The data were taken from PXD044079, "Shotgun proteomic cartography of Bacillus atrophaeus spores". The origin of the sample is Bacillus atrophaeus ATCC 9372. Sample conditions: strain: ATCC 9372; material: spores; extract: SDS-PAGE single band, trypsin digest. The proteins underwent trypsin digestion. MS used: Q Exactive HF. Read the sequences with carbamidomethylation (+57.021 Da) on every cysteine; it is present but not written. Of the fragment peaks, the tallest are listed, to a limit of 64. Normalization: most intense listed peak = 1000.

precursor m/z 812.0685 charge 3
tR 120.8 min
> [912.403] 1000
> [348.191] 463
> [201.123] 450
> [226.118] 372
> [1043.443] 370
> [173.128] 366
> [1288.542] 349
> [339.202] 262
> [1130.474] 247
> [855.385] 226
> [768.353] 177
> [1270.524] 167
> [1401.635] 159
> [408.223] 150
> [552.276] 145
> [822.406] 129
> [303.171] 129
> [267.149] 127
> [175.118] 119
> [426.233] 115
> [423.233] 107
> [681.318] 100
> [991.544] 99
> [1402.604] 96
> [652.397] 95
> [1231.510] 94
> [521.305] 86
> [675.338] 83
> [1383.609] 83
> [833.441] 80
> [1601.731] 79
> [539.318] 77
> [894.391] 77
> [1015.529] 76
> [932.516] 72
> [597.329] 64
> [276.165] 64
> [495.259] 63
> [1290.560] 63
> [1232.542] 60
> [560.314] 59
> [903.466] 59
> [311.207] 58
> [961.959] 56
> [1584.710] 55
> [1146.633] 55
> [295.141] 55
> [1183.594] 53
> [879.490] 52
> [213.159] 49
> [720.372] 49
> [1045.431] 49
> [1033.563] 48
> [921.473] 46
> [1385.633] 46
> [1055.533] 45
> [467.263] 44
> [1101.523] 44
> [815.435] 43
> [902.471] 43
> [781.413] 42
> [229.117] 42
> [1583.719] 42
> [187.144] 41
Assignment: SLFFPQISILGTSMGSSEEFTR
Probability: 99%
PTMs: none | Chemical formula: C109H168N26O35S | Calculated mass: 2433.1886 Da | Explained intensity: 78% | Cleavages seen: 18 of 21 | Protein match: Oxidoreductase (BATR1942_07305, A0ABN3Z8R7) | Organism: Bacillus atrophaeus | Order not shown by the fragments: S1-L2, P5-Q6, S8-I9
Assignments: {"173.128": "a2", "175.118": "y1", "201.123": "b2", "226.118": "PQ internal", "267.149": "FF-CO internal", "276.165": "y2", "295.141": "FF internal", "339.202": "PQI internal", "348.191": "b3", "423.233": "y3", "426.233": "PQIS internal", "467.263": "a4", "495.259": "b4", "539.318": "PQISI internal", "552.276": "y4", "652.397": "PQISIL internal", "681.318": "y5", "720.372": "b6", "768.353": "y6", "815.435": "b7-H2O", "855.385": "y7", "894.391": "y8-H2O", "902.471": "b8-H2O", "903.466": "b8-NH3", "912.403": "y8", "961.959": "y18-NH3 2+", "1033.563": "b9", "1043.443": "y9", "1130.474": "y10", "1231.510": "y11", "1270.524": "y12-H2O", "1288.542": "y12", "1383.609": "y13-H2O", "1401.635": "y13", "1583.719": "y15-H2O", "1584.710": "y15-NH3", "1601.731": "y15"}